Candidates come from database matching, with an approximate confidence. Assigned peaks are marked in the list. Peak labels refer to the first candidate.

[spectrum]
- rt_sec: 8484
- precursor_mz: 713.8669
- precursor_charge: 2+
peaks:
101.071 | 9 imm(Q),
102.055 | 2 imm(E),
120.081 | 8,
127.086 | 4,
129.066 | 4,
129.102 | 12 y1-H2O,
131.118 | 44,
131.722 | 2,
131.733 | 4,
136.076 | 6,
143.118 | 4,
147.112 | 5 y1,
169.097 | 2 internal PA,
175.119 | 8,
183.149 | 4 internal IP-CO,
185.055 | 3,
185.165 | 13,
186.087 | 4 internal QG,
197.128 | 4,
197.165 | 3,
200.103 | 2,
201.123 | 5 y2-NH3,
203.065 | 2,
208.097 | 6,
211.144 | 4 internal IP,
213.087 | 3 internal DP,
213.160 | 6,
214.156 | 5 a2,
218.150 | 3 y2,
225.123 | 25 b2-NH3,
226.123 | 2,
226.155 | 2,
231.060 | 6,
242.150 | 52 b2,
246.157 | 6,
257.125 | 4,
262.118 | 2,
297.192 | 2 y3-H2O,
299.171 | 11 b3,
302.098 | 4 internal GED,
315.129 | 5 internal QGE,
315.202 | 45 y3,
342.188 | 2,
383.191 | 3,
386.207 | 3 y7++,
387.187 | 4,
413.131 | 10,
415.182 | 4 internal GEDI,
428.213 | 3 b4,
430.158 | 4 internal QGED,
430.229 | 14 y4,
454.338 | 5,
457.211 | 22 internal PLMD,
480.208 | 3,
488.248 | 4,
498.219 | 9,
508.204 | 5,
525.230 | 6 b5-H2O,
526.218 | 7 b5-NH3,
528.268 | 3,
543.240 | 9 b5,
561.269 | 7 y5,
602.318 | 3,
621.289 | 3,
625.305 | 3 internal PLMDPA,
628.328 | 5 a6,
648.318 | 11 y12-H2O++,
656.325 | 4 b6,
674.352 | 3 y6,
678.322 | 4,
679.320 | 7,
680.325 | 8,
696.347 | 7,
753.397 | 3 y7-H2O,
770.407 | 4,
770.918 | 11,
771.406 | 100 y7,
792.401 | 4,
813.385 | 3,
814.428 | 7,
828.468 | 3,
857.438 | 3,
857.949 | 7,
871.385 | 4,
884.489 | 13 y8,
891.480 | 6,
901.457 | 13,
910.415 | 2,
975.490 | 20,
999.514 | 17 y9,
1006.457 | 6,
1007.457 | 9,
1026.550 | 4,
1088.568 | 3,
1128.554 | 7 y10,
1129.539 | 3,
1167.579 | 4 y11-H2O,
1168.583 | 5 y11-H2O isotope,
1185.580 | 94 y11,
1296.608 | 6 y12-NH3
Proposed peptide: LQGEDIPLMDPAK (very strong, 99%)
Modifications: none | Molecular formula: C62H103N15O21S | Mass error: +1.3 ppm | Share of listed intensity explained: 62% | Backbone bonds with an ion: 11 of 12 | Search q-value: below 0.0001 | Precursor neutral mass: 1425.719 Da

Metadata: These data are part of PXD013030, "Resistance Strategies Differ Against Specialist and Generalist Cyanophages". Recorded for this sample: organism: Synechococcus; treatment: uninfected. Digestion: trypsin. Spectra were acquired by HCD fragmentation; the instrument was Q Exactive.